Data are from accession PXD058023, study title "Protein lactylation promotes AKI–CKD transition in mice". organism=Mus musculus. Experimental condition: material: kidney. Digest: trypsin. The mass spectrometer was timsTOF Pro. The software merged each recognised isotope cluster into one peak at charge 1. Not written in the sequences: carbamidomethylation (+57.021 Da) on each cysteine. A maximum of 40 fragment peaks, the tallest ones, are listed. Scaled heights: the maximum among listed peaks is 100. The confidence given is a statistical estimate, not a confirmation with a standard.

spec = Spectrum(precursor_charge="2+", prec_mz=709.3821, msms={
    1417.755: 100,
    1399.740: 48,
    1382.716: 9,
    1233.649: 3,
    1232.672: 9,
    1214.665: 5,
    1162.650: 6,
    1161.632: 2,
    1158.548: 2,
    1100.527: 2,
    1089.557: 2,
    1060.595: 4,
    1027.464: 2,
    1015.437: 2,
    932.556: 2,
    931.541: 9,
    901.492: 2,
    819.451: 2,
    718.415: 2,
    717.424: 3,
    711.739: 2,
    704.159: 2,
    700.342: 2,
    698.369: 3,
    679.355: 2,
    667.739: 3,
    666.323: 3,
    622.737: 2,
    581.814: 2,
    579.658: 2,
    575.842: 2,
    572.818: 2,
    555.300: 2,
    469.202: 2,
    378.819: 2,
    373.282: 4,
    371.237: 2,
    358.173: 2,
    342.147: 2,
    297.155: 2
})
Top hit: GQATEK[hydroxyisobutyryl]SQELLK
Match confidence: 0.90
Elemental formula: C60H104N16O23
Error: +2.6 ppm
Intensity explained: 56%
Bonds covered: 7 of 11
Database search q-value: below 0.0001
Stretches of unproven order: G1-Q2, S7-E9, L11-K12
Fragment assignments: b4 358.173 | y3 373.282 | b5-H2O 469.202 | y9-NH3++ 572.818 | y6 717.424 | y7 931.541 | b9-H2O 1027.464 | y8 1060.595 | b10 1158.548 | y9 1161.632 | y10-H2O 1214.665 | y10 1232.672 | parent 1417.755